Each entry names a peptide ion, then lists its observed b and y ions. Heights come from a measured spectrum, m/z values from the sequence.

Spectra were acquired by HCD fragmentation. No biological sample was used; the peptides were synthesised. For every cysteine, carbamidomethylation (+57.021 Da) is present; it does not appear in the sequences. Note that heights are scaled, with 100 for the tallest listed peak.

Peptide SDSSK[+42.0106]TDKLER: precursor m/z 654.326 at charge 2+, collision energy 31
175.12 18 y1
203.07 17 b2
290.10 3 b3
304.16 8 y2
417.25 10 y3
466.26 14 y7++
509.78 24 y8++
545.34 24 y4
553.30 100 y9++
610.81 15 y10++
660.37 17 y5
761.42 48 y6
763.31 6 b7
931.52 27 y7
1004.49 2 b9
1018.55 14 y8
1105.58 9 y9
1133.53 5 b10

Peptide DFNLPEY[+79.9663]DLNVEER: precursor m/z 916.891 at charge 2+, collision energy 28
175.12 8 y1
263.10 25 b2
304.16 9 y2
377.15 68 b3
433.20 10 y3
490.23 11 b4
532.27 3 y4
646.32 8 y5
672.28 80 y10++
728.82 10 y11++
759.40 9 y6
874.43 3 y7
1117.46 9 y8
1246.50 6 y9
1343.55 100 y10
1456.64 2 y11

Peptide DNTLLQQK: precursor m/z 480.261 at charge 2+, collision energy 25
147.11 12 y1
230.08 52 b2
275.17 18 y2
315.20 4 y5++
331.12 32 b3
365.73 5 y6++
403.23 26 y3
422.75 2 y7++
444.21 10 b4
516.31 100 y4
557.29 4 b5
629.40 58 y5
685.35 1 b6
730.45 61 y6

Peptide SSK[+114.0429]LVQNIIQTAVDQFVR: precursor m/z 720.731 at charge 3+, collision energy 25
175.12 20 y1
274.19 11 y2
417.21 10 b3
421.26 7 y3
436.24 10 b7++
492.78 17 b8++
530.29 8 b4
532.28 15 y9++
549.31 33 y4
629.36 24 b5
645.36 6 y11++
663.87 10 b11++
664.34 65 y5
757.42 14 b6
763.41 100 y6
834.45 43 y7
871.46 32 b7
935.49 67 y8
984.55 42 b8
1063.55 56 y9
1097.63 17 b9
1176.64 19 y10

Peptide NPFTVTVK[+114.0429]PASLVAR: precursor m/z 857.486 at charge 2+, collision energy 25
175.12 6 y1
212.10 9 b2
359.17 17 b3
460.22 23 b4
559.29 14 b5
660.34 16 b6
678.40 6 y12++
713.43 93 y7
751.94 19 y13++
759.40 8 b7
800.46 40 y14++
955.57 83 y8
1001.54 24 b8
1054.64 40 y9
1155.68 100 y10
1254.75 36 y11
1355.80 33 y12

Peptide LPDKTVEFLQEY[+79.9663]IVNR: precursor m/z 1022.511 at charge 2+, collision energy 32
175.12 23 y1
211.14 16 b2
289.16 22 y2
326.17 19 b3
388.23 19 y3
454.27 62 b4
501.31 11 y4
555.31 35 b5
654.38 34 b6
744.34 27 y5
783.42 45 b7
859.93 62 y13++
873.39 34 y6
917.44 40 y14++
930.49 43 b8
965.97 91 y15++
1001.45 19 y7
1043.58 32 b9
1114.53 87 y8
1171.64 9 b10
1261.60 100 y9
1300.68 6 b11
1390.64 75 y10
1489.71 49 y11
1590.76 49 y12
1833.88 5 y14

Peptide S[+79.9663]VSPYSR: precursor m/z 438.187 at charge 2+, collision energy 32
175.12 17 y1
261.64 30 y4++
262.15 16 y2
267.07 10 b2
305.15 8 y5++
354.11 6 b3
425.21 49 y3
522.27 100 y4
609.30 82 y5
708.37 3 y6

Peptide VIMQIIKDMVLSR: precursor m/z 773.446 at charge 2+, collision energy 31
175.12 16 y1
213.16 48 b2
262.15 3 y2
344.20 10 b3
375.24 5 y3
472.26 29 b4
474.30 3 y4
481.28 3 y8++
537.82 4 y9++
585.34 27 b5
601.85 26 y10++
605.34 19 y5
667.37 100 y11++
720.37 37 y6
723.91 29 y12++
848.47 56 y7
961.55 87 y8
1072.59 3 b9
1074.63 46 y9
1171.66 4 b10
1202.69 21 y10
1333.73 26 y11

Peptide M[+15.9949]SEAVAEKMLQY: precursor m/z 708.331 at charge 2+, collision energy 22
182.08 43 y1
235.07 57 b2
310.14 71 y2
364.12 43 b3
435.15 43 b4
534.22 57 b5
553.76 14 b10++
554.26 29 y4
617.79 86 b11++
682.36 29 y5
734.30 29 b7
811.40 57 y6
882.44 100 y7
981.51 43 y8
993.44 29 b9
1052.54 29 y9
1106.52 43 b10

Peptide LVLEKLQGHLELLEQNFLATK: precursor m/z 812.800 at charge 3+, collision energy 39
147.11 34 y1
213.16 100 b2
248.16 39 y2
319.20 42 y3
326.24 15 b3
432.28 22 y4
455.29 5 b4
509.81 10 b9++
566.35 5 b10++
579.35 11 y5
583.38 4 b5
630.87 17 b11++
687.41 5 b12++
693.39 22 y6
696.47 8 b6
743.95 3 b13++
808.47 5 b14++
821.45 10 y7
881.55 6 b8
950.49 15 y8
1018.60 9 b9
1063.58 13 y9
1176.66 6 y10
1260.73 4 b11
1305.70 7 y11
1418.79 4 y12

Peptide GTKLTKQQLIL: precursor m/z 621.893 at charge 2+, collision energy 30
132.10 16 y1
159.08 12 b2
245.19 35 y2
287.17 10 b3
400.26 41 b4
443.26 14 b8++
499.80 100 b9++
501.30 42 b5
542.86 44 y9++
556.35 64 b10++
629.40 13 b6
742.48 10 y6
757.46 10 b7
843.53 25 y7
885.52 15 b8
998.60 41 b9

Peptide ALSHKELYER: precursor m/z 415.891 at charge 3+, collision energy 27
175.12 4 y1
185.13 9 b2
304.16 5 y2
390.22 1 b7++
419.23 4 y6++
467.22 15 y3
487.76 25 y7++
531.27 100 y8++
536.28 1 b9++
537.31 1 b5
580.31 10 y4
587.81 23 y9++
666.36 2 b6
709.35 20 y5
837.45 32 y6